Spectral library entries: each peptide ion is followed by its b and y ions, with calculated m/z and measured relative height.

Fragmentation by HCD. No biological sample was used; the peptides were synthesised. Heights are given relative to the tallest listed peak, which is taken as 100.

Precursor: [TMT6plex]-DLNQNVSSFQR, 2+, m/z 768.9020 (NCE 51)
345.197 100 b1
175.119 36 y1
572.324 34 b3
458.281 32 b2
700.383 17 b4
814.426 10 b5
303.178 5 y2
450.246 3 y3
537.278 3 y4
624.310 3 y5
723.378 1 y6

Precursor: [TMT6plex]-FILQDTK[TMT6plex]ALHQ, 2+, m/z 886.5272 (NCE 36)
377.239 100 b1
490.323 69 b2
688.421 57 b8++
284.135 51 y2
846.492 51 b5
744.963 49 b9++
731.465 44 b4
603.407 35 b3
813.493 32 b10++
926.562 32 y6
652.903 30 b7++
1041.589 15 y7
1282.732 15 y9
147.076 12 y1
397.219 9 y3
1169.648 9 y8
1375.835 9 b8
468.257 8 y4
1304.798 8 b7
1488.919 8 b9
825.514 7 y5
1395.816 7 y10
947.540 6 b6

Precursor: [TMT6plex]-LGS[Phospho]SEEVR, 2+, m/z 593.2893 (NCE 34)
274.187 100 y2
175.119 42 y1
619.305 18 y5
403.230 17 y3
343.254 15 b1
912.391 13 b6
400.276 8 b2
783.349 5 b5
532.273 4 y4
1011.460 2 b7

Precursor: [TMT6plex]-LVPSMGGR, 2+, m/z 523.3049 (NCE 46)
343.254 100 b1
175.119 89 y1
442.323 71 b2
604.287 51 y6
626.407 22 b4
703.356 16 y7
289.162 9 y3
507.234 8 y5
420.202 5 y4
232.140 4 y2

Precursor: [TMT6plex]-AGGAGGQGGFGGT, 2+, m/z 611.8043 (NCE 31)
842.432 100 b9
728.389 48 b7
989.500 35 b10
785.410 26 b8
600.330 21 b6
486.287 18 b4
543.309 16 b5
1046.522 15 b11
120.066 6 y1
177.087 6 y2
381.177 6 y4
301.207 5 b1
415.250 5 b3
358.229 3 b2
1103.543 2 b12

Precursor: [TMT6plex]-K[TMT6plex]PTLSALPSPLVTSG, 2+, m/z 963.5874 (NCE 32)
585.387 100 b7++
677.429 48 b9++
1169.766 47 b7
587.428 37 b1
782.497 26 b11++
1056.682 22 b6
573.324 16 y6
1353.851 9 b9
832.032 8 b12++
757.409 7 y8
633.913 6 b8++
985.645 6 b5
898.613 5 b4
163.071 3 y2
725.955 3 b10++
363.187 2 y4
785.529 2 b3
882.555 2 b13++

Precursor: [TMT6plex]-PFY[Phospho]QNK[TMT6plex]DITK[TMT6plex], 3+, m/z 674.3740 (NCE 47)
376.276 100 y1
477.323 37 y2
590.407 36 y3
474.291 28 b2
705.434 20 y4
717.321 14 b3
845.380 9 b4
716.357 8 b7++
959.423 8 b5

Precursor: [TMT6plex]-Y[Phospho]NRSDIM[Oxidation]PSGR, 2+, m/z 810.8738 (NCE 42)
945.403 100 b5
473.200 86 b1
416.225 85 y4
175.119 73 y1
232.140 28 y2
743.344 19 b3
587.243 17 b2
1058.487 13 b6
830.376 12 b4
529.747 11 b6++
319.172 10 y3
676.345 9 y6

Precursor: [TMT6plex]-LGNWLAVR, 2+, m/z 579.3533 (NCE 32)
175.119 100 y1
884.519 80 b6
983.588 53 b7
700.398 50 b4
815.452 48 y7
813.482 43 b5
343.254 35 b1
514.319 18 b3
458.309 8 y4
758.431 7 y6
345.224 6 y3
400.276 6 b2
274.187 5 y2
644.388 5 y5

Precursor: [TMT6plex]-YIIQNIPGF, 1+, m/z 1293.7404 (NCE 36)
861.503 100 b5
506.318 95 b2
747.460 86 b4
393.234 79 b1
619.402 63 b3
974.587 8 b6
320.160 6 y3

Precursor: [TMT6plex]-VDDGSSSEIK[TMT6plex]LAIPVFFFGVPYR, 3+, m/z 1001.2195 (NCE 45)
559.292 100 b3
1228.651 91 y10
738.901 89 b10++
1006.453 74 b8
444.266 64 b2
435.235 61 y3
175.119 58 y1
830.962 53 b12++
795.443 46 b11++
329.239 35 b1
1119.537 32 b9
738.393 29 y6
703.346 22 b5
887.504 21 b13++
877.410 20 b7
1412.772 20 y12
1032.530 19 y8
616.314 18 b4
591.325 16 y5
790.378 16 b6
885.462 14 y7
1525.857 13 y13
1341.735 12 y11
1131.599 9 y9
534.303 8 y4
338.182 6 y2
985.564 3 b15++
1476.795 3 b10